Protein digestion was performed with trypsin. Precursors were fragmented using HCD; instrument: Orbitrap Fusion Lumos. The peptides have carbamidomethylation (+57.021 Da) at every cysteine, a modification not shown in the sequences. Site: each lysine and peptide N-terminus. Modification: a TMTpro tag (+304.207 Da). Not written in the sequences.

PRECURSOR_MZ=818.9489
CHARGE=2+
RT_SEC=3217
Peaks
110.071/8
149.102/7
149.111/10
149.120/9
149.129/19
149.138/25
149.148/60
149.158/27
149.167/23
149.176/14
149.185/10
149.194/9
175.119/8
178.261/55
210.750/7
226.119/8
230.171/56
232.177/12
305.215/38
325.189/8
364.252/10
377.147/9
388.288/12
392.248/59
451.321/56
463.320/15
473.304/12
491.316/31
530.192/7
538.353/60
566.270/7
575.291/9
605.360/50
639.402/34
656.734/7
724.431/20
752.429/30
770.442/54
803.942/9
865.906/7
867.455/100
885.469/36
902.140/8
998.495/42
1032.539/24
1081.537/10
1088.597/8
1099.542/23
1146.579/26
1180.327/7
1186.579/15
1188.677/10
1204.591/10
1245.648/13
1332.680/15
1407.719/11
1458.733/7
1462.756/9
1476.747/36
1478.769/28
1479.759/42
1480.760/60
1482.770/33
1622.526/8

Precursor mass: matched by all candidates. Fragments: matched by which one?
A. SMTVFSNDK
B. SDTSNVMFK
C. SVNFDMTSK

SVNFDMTSK, labeled C. Matching the b and y ions to the spectrum gives 4 for A, 4 for B and 16 for C.

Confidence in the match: 0.99
Peak assignments: 451.321 -> y1, 538.353 -> y2, 639.402 -> y3, 770.442 -> y4, 885.469 -> y5, 1032.539 -> y6, 1146.579 -> y7, 1245.648 -> y8, 392.248 -> b1, 491.316 -> b2, 605.360 -> b3, 752.429 -> b4, 867.455 -> b5, 998.495 -> b6, 1099.542 -> b7, 1186.579 -> b8, 473.304 -> b2-H2O, 1081.537 -> b7-H2O, 364.252 -> a1, 463.320 -> a2, 724.431 -> a4, 377.147 -> int. NFD, 305.215 -> intact tag